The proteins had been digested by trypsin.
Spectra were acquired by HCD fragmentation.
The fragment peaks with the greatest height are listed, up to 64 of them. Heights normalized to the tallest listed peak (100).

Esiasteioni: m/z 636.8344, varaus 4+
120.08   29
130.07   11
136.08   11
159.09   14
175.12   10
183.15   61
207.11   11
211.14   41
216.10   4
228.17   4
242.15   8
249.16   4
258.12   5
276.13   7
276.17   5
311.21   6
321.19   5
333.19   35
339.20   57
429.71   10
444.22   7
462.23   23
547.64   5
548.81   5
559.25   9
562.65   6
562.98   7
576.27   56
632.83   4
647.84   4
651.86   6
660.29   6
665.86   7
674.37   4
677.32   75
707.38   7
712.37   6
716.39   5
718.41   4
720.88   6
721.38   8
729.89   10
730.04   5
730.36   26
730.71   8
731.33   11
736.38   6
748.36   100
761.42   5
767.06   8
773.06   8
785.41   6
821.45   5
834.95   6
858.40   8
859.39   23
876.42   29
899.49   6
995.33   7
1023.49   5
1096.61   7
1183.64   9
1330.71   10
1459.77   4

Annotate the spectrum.
175.12 -> y1+, 276.17 -> y2+, 333.19 -> y3+, 462.23 -> y4+, 576.27 -> y5+, 677.32 -> y6+, 748.36 -> y7+, 876.42 -> y8+, 1023.49 -> y9+, 211.14 -> b2+, 339.20 -> b3+, 761.42 -> b13++, 834.95 -> b14++, 444.22 -> y4-H2O+, 559.25 -> y5-NH3+, 660.29 -> y6-NH3+, 731.33 -> y7-NH3+, 858.40 -> y8-H2O+, 859.39 -> y8-NH3+, 429.71 -> y8-H2O++, 321.19 -> b3-H2O+, 183.15 -> a2+, 311.21 -> a3+, 216.10 -> internal TN, 228.17 -> internal KV, 242.15 -> internal LQ, 258.12 -> internal WA, 276.13 -> internal FQ, 120.08 -> imm(F), 159.09 -> imm(W)

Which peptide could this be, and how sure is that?
PLQPLMNRKVWASFQATNEGTR - 0.99

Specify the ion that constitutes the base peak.
m/z 748.36 is labelled y7+, which refers to the last 7 residues (ATNEGTR), charge 1+.

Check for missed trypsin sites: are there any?
2; cleavage was missed after R8 and K9.

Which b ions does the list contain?
b2, b3, b13 and b14.